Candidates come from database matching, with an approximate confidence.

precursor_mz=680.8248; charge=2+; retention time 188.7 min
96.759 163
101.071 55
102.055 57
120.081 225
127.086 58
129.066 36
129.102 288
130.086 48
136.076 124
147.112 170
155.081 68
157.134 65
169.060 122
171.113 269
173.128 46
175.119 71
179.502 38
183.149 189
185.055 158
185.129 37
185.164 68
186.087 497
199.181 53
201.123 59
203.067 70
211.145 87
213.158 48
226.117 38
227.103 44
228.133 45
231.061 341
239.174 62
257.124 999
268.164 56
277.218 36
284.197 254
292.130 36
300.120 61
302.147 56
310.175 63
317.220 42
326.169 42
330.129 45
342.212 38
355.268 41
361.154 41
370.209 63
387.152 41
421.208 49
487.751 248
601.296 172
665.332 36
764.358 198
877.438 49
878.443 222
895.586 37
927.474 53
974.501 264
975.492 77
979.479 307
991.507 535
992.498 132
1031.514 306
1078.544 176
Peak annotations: {"147.112": "y1", "310.175": "y2", "601.296": "y4", "764.358": "y5", "877.438": "y6", "974.501": "y7", "487.751": "y7(2+)", "1031.514": "y8", "231.061": "b2", "330.129": "b3", "387.152": "b4", "129.102": "y1-H2O", "130.086": "y1-NH3", "421.208": "y3-NH3", "203.067": "a2", "268.164": "internal GPL", "101.071": "immonium Q", "136.076": "immonium Y"}
Assignment: DDVGPLYYQYK (99%)
Mods: none
Elemental formula: C64H89N13O20
Precursor mass error: +0.3 ppm
Bonds covered: 8 of 10

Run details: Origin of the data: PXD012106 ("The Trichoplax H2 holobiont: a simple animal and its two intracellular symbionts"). Organism(s): Trichoplax sp. H2. The sample: material: whole animals. Digestion protease: trypsin. Instrument: Q Exactive (fragmentation by HCD).